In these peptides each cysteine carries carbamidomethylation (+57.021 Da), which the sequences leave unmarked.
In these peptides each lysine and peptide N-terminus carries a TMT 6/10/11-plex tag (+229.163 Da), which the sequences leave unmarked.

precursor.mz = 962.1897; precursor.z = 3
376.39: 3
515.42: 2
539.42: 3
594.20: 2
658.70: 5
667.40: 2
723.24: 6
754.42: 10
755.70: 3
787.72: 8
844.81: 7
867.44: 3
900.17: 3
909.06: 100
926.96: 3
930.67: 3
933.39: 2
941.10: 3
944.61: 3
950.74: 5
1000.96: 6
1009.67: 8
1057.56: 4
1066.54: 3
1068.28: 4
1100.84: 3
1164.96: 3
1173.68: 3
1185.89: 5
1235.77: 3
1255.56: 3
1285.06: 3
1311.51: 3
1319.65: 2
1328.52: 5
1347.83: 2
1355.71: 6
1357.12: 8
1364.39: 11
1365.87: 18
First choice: SVVSLKNEEENENSISQYK (confidence 99%)
Modified residues: only the fixed ones
Chemical formula: C116[13C]12H209N28[15N]3O43
Monoisotopic mass: 2883.5434 Da
Error: +1.3 ppm
Bond coverage: 8 of 18
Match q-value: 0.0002
Source protein: Small ribosomal subunit protein mS35 (MRPS35, P82673)
Taxon: Homo sapiens
Observed mass: 2883.547 Da
Assignments: 376.39 y1; 515.42 b3; 539.42 y2; 667.40 y3; 754.42 y4; 787.72 b10++; 867.44 y5; 909.06 b12++; 1009.67 b14++; 1173.68 b17++; 1185.89 y16++; 1311.51 y9

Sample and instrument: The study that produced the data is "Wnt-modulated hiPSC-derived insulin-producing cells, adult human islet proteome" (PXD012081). Taxonomy: Homo sapiens. Peptides were produced with trypsin as the protease. Fragmentation by CID; spectra measured on Orbitrap Fusion. Expect fragment mass errors of up to 0.5 m/z.